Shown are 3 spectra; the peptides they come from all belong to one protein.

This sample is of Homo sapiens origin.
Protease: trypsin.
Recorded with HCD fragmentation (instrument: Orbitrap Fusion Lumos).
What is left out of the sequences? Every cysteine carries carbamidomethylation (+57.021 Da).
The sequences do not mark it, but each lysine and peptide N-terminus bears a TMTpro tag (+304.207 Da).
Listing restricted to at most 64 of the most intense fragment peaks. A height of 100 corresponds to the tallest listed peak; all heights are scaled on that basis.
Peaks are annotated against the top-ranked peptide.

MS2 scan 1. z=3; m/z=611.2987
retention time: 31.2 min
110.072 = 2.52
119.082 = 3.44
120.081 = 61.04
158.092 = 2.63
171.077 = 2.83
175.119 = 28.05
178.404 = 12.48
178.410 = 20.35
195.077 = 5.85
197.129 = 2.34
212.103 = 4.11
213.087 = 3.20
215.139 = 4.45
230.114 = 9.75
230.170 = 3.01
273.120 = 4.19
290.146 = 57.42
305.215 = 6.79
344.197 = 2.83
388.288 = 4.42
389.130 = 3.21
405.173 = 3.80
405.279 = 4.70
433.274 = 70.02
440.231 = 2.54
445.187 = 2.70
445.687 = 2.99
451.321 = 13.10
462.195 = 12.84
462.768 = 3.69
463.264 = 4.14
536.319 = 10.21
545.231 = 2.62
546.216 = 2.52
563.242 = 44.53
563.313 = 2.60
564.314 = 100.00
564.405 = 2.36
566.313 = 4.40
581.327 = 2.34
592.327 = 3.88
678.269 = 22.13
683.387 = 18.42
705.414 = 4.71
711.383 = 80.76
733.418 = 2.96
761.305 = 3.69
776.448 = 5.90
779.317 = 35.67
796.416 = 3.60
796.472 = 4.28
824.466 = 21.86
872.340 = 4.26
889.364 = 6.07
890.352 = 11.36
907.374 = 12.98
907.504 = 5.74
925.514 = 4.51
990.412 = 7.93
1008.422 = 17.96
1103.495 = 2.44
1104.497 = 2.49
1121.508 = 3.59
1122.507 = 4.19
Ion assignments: 120.081 (immonium F), 158.092 (y1-NH3), 175.119 (y1), 197.129 (internal-LT-H2O), 212.103 (internal-TQ-H2O), 215.139 (internal-LT), 230.114 (internal-TQ), 273.120 (y2-NH3), 290.146 (y2), 305.215 (whole tag), 389.130 (internal-DTGD), 405.173 (y3), 405.279 (a1), 433.274 (b1), 445.187 (y8-H2O 2+), 445.687 (y8-H2O 2+ isotope), 462.195 (y4), 536.319 (a2), 545.231 (y5-H2O), 546.216 (y5-NH3), 563.242 (y5), 564.314 (b2), 678.269 (y6), 683.387 (a3), 711.383 (b3), 761.305 (y7-H2O), 779.317 (y7), 796.472 (a4), 824.466 (b4), 889.364 (y8-H2O), 890.352 (y8-NH3), 907.374 (y8), 907.504 (b5-H2O), 925.514 (b5), 990.412 (y9-H2O), 1008.422 (y9), 1103.495 (y10-H2O), 1104.497 (y10-H2O isotope), 1121.508 (y10), 1122.507 (y10 isotope)
Proposed peptides: {"QMFLTQTDTGDDR": "confident, 99%"}

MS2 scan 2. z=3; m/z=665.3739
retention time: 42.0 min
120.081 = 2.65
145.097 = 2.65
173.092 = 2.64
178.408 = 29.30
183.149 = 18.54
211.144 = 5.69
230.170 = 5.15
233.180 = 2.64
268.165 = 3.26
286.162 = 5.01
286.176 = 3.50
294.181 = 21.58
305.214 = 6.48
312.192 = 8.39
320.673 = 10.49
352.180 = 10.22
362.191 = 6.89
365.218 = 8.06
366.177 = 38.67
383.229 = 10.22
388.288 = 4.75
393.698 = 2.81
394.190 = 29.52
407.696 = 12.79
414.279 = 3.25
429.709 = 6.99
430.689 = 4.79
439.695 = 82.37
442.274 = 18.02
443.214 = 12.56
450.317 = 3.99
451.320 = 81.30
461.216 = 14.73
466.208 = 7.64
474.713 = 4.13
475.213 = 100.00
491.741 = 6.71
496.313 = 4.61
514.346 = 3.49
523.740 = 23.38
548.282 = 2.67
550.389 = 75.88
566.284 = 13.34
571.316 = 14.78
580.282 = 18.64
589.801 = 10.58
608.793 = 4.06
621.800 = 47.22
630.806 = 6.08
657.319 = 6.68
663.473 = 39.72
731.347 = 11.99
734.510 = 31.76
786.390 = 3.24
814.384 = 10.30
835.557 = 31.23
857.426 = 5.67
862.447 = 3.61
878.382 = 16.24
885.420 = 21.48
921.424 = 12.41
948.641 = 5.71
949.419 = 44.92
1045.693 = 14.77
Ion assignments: 145.097 (internal-TA-CO), 173.092 (internal-TA), 183.149 (internal-PL-CO), 211.144 (internal-PL), 268.165 (internal-LTA-H2O), 286.162 (b2 2+), 286.176 (internal-LTA), 294.181 (internal-PLT-H2O), 305.214 (whole tag), 312.192 (internal-PLT), 366.177 (b3 2+), 383.229 (internal-APLT), 414.279 (a1), 430.689 (b4-H2O 2+), 439.695 (b4 2+), 442.274 (b1), 451.320 (y1), 466.208 (b5-H2O 2+), 475.213 (b5 2+), 496.313 (internal-PLTAL), 514.346 (y7-H2O 2+), 523.740 (b6 2+), 550.389 (y2), 571.316 (b2), 580.282 (b7 2+), 621.800 (b8-H2O 2+), 630.806 (b8 2+), 657.319 (b9-H2O 2+), 663.473 (y3), 731.347 (b3), 734.510 (y4), 814.384 (b4-CH4SO), 835.557 (y5), 878.382 (b4), 885.420 (b5-CH4SO), 921.424 (a5), 948.641 (y6), 949.419 (b5), 1045.693 (y7)
Proposed peptides: {"HECM[Oxidation]APLTALVK": "confident, 99%"}

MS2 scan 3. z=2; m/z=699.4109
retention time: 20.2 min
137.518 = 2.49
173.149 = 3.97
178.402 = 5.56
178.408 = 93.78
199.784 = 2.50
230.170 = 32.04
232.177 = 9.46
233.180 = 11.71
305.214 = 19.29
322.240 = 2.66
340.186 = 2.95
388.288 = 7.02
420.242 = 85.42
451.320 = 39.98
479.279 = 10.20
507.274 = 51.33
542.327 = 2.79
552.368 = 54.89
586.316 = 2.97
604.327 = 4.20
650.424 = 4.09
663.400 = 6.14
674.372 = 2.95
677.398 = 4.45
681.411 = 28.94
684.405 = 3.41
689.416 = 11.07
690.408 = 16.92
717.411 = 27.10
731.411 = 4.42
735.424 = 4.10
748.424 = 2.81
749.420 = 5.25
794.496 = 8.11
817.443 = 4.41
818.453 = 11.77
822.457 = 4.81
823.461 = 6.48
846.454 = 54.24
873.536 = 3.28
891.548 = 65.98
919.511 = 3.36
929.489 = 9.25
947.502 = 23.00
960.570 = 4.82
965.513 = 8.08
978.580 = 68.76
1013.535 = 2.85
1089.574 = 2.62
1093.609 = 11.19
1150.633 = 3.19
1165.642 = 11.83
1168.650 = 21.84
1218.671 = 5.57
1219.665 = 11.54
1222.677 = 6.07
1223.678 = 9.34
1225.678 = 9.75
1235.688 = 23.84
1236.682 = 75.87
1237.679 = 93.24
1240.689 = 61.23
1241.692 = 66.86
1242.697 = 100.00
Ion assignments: 305.214 (whole tag), 340.186 (internal-PLE), 420.242 (b1), 451.320 (y1), 479.279 (a2), 507.274 (b2), 552.368 (y2), 586.316 (b3-H2O), 604.327 (b3), 663.400 (y3-H2O), 681.411 (y3), 689.416 (a4), 690.408 (parent-H2O 2+), 717.411 (b4), 794.496 (y4), 818.453 (a5), 846.454 (b5), 873.536 (y5-H2O), 891.548 (y5), 919.511 (a6), 929.489 (b6-H2O), 947.502 (b6), 960.570 (y6-H2O), 978.580 (y6)
Proposed peptides: {"DSPLETK": "confident, 99%"}

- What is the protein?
  DNA-dependent protein kinase catalytic subunit (PRKDC, P78527).